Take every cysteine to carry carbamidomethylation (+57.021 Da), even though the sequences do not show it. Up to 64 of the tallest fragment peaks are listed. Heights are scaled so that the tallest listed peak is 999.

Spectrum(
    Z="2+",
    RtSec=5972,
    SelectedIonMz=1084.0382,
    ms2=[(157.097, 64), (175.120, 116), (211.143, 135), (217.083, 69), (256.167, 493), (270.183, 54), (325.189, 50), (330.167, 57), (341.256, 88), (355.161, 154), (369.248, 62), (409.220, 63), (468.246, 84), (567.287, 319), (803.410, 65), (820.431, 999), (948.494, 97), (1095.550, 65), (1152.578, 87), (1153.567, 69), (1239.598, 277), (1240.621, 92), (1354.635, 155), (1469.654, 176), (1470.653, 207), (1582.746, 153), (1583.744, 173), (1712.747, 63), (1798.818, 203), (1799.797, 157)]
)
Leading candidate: VGVISELDDSGFQPGVSASFR
Conf.: 99%
Monoisotopic mass: 2166.0593 Da; Precursor mass error: +1.2 ppm; Residues whose order the peaks leave open: V1-G2, S5-E6, P14-V16, S17-A18, S19-F20
Annotation: b2 (157.097), y1 (175.120), int SE (217.083), b3 (256.167), int ISE (330.167), a4 (341.256), b4 (369.248), y3 (409.220), y5 (567.287), y8-NH3 (803.410), y8 (820.431), y9 (948.494), y10 (1095.550), y11 (1152.578), y12 (1239.598), y13 (1354.635), y14 (1469.654), y14+i (1470.653), y15 (1582.746), b16-NH3 (1583.744), y17 (1798.818)

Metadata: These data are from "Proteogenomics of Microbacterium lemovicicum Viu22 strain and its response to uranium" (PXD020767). The sample was obtained from Microbacterium sp. LEw-1055. Digested with trypsin. The measurements were made on Q Exactive HF.